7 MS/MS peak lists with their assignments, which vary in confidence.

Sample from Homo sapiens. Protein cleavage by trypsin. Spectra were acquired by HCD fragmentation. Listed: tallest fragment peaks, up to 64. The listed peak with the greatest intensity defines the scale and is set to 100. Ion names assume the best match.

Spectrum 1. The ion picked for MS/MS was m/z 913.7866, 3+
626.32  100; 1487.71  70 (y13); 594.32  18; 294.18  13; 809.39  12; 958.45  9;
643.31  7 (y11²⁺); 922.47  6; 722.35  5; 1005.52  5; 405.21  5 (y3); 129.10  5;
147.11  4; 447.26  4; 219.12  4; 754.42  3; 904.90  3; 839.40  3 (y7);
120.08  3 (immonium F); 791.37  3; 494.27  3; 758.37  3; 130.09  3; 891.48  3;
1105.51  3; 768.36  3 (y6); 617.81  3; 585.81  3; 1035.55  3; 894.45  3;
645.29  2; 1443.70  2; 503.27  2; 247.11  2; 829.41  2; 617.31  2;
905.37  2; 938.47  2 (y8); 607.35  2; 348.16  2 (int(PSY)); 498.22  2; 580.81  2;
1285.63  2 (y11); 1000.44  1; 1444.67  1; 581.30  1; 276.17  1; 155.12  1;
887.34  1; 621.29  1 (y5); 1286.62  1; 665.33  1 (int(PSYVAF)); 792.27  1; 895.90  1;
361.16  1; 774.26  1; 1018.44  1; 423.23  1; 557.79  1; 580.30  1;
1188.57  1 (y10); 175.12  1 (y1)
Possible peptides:
- (ac)-VEIIANDQGNRTTPSYVAFTDTER (prob. 65%)
- (ac)-VEILANDQGNRTTPSYVAFTDTER (prob. 25%)
I/L variants: identical fragment masses.
Measured neutral mass: 2738.338 Da

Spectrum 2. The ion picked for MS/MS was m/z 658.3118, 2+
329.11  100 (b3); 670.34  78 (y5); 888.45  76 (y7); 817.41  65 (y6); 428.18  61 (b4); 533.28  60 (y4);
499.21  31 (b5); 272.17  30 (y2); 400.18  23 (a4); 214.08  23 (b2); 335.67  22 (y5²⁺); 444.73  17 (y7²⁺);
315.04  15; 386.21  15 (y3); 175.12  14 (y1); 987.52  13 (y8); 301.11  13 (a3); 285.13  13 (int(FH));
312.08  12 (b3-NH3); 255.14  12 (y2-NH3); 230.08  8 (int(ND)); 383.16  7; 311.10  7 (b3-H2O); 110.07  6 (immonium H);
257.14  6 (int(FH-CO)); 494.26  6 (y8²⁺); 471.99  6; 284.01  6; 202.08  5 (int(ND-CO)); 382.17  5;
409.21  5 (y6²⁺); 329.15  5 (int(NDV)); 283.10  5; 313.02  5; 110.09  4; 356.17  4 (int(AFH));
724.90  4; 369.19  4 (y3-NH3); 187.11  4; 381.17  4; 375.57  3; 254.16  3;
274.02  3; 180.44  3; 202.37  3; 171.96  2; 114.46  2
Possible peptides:
- (ac)-GNDVAFHFNPR (prob. 99%)
Mods: acetylation on the N-terminus | From protein: Galectin-3 (LGALS3, P17931) | Measured neutral mass: 1314.609 Da | Residues whose order the peaks leave open: G1-N2

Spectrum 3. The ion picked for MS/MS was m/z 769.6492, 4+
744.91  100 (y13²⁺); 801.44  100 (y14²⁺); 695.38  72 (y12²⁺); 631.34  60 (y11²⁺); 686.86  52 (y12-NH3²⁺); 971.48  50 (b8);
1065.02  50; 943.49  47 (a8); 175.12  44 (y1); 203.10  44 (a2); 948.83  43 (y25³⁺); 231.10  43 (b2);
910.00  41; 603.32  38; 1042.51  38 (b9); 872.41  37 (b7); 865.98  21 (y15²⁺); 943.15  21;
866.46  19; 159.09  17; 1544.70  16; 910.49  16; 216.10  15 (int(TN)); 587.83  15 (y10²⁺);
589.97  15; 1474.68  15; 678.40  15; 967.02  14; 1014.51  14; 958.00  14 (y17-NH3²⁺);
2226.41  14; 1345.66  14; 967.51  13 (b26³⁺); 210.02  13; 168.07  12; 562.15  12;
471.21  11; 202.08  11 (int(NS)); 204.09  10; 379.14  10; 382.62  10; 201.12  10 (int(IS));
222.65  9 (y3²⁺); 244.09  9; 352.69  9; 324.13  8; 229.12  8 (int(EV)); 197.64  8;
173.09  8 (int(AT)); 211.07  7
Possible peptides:
- TEELNREVATNSELVQSGKSEISELRR isolated at M+1 (prob. 75%)
- TEELNREVATN(deam)SELVQSGKSEISELRR (prob. 15%)
The 1 Da shift has two readings: isotope or deamidation.
Measured neutral mass: 3074.568 Da (M+1 peak)

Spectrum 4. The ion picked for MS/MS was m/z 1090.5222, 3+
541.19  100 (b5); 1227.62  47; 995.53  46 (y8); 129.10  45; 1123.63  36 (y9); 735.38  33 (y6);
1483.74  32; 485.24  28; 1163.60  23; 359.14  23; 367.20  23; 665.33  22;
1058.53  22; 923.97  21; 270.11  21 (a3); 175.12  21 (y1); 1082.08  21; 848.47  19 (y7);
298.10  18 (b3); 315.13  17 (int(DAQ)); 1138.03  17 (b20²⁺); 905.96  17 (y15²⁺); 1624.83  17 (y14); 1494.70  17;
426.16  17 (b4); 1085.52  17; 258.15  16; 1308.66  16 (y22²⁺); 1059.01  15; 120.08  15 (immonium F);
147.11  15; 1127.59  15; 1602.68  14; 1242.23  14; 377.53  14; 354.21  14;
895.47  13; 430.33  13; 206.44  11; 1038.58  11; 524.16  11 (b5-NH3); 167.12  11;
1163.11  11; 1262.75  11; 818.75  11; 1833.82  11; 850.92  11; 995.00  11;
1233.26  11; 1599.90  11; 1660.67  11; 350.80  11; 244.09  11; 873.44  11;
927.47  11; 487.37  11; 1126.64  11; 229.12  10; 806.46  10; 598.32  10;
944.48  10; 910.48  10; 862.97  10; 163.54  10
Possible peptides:
- (pyro)-QDAQDLYEAGEKKWGTDEVKFLTVLC(cam)SR (prob. 90%)
Mods: cyclisation to pyroglutamate on the N-terminus and carbamidomethylation on C26 | From protein: Annexin A4 (ANXA4, P09525) | Measured neutral mass: 3268.545 Da | Residues whose order the peaks leave open: Q1-A3, Y7-K13, G15-V19, T23-S27

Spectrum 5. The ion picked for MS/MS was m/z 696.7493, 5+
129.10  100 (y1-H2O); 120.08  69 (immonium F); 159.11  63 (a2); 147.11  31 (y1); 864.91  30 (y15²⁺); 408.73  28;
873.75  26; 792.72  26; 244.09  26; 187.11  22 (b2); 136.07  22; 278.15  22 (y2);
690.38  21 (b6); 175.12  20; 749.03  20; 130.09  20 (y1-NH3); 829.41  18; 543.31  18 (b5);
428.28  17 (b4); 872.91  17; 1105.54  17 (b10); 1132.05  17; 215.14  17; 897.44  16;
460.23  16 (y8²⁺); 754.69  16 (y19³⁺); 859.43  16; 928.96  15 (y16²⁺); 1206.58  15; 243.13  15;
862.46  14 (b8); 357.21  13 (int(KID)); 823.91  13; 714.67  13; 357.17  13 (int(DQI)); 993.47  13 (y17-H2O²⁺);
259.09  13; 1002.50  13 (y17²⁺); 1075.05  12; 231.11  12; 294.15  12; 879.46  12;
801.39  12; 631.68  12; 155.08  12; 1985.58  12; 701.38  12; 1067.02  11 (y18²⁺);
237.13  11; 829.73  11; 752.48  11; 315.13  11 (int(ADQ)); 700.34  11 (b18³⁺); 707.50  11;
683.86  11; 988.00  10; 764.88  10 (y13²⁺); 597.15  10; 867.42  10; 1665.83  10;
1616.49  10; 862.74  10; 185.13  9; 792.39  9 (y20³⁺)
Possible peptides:
- SVKIDFTADQIEEFKEAFSLFDRTPTGEMK (prob. 99%)
Mods: none | From protein: Myosin light chain 4 (MYL4, P12829) | Measured neutral mass: 3478.710 Da | Residues whose order the peaks leave open: S1-V2, K3-I4, T7-A8, D9-Q10, E16-A17, S19-D22, R23-E28

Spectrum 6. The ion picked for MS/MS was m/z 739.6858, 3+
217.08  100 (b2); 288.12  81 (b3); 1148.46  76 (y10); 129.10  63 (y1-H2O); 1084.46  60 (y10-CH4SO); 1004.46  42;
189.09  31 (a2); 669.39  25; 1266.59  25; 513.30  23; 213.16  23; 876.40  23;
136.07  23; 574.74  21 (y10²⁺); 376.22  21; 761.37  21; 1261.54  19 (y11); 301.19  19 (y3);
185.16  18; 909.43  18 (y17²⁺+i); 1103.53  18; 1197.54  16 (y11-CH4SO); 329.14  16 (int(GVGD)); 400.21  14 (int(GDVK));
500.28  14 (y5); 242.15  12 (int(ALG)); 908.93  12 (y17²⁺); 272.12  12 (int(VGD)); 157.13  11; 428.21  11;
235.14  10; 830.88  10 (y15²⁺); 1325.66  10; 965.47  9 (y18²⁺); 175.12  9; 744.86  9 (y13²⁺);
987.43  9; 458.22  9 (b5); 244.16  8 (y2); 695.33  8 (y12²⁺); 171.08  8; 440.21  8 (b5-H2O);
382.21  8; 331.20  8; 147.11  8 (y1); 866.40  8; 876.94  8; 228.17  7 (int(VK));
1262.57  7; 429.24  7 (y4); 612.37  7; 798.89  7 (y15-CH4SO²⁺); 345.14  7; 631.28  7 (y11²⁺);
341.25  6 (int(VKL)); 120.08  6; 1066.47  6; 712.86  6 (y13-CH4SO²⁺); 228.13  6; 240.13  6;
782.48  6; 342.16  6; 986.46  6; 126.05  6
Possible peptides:
- SEALGVGDVKLPC(cam)EM(ox)DAQGPK (prob. 99%)
Mods: carbamidomethylation on C13 and oxidation on M15 | From protein: Testin (TES, Q9UGI8) | Measured neutral mass: 2216.036 Da | Residues whose order the peaks leave open: S1-E2, G7-D8, P12-D16

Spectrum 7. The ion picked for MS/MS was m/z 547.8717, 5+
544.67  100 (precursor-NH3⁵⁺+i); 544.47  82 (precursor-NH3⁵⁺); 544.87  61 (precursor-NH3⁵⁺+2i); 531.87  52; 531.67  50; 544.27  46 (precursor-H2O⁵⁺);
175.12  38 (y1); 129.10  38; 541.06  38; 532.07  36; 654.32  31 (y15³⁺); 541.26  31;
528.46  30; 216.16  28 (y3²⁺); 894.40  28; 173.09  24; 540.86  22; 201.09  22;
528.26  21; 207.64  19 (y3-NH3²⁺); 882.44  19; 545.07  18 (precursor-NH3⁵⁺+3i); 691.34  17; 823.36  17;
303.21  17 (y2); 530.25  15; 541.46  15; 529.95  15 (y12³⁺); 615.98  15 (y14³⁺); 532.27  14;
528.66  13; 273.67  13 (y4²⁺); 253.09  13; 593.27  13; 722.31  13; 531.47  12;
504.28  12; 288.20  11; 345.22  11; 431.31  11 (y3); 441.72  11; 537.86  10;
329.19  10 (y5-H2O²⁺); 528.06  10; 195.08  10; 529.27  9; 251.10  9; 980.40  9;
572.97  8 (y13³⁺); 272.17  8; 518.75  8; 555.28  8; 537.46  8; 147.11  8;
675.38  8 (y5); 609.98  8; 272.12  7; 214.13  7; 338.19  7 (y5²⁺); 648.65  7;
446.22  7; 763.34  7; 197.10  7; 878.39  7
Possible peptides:
- QM(ox)KDKQDEEQRLKEEEEDKKR (prob. 90%)
Mods: oxidation on M2 | From protein: Calreticulin (CALR, P27797) | Measured neutral mass: 2734.322 Da | Residues whose order the peaks leave open: Q1-Q6, Q10-E16